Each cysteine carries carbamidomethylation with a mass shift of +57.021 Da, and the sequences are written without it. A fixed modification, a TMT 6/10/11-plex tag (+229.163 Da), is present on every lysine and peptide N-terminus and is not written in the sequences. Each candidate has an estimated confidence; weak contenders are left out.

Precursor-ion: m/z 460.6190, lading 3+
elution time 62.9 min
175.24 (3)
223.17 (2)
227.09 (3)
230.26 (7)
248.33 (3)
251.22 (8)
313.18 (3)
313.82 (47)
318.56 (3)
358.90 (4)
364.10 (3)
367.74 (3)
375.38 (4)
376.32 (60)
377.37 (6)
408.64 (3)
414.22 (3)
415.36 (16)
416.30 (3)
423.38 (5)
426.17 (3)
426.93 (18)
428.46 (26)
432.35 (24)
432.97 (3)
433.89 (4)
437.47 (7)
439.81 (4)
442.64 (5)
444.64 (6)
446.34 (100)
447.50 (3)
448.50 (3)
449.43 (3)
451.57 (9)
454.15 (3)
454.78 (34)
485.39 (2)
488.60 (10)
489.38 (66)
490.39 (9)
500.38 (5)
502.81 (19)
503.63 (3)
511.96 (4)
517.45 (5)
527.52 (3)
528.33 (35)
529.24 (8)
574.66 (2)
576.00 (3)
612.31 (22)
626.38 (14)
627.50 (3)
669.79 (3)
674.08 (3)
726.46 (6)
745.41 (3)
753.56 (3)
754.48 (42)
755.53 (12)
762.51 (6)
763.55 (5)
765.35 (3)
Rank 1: GQLPEHLK (99%)
Modified residues: only the fixed ones | Elemental formula: C57[13C]8H108N14[15N]2O16 | Calculated mass: 1378.8338 Da | Intensity explained: 59% | Protein: TRAF-type domain-containing protein (PAPYR_11366, A0ABQ8U5P1) | Residues: 188-195 | Organism: Paratrimastix pyriformis | Residues whose order the peaks leave open: G1-Q2, P4-E5
Annotated peaks: 446.34: b6(2+), 489.38: y2, 376.32: y1, 754.48: b5, 528.33: b3, 454.78: precursor-18(3+), 502.81: b7(2+), 426.93: y5(2+), 415.36: b2, 626.38: y3, 490.39: y2 M+1, 529.24: b3 M+1, 377.37: y1 M+1, 500.38: a3, 627.50: y3 M+1, 416.30: b2 M+1

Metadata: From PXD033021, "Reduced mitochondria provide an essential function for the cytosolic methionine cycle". The sample originates from Paratrimastix pyriformis. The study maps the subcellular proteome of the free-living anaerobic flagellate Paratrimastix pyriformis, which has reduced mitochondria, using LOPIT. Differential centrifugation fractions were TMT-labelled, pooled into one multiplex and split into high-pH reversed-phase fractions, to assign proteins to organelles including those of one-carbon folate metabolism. Conditions of this sample: material: cells; tmt channels: differential centrifugation subcellular fractions (LOPIT). Protease for the digest: trypsin. Recorded with CID fragmentation (instrument: Orbitrap Fusion). Fragments were measured at unit resolution, so match them within 0.5 m/z.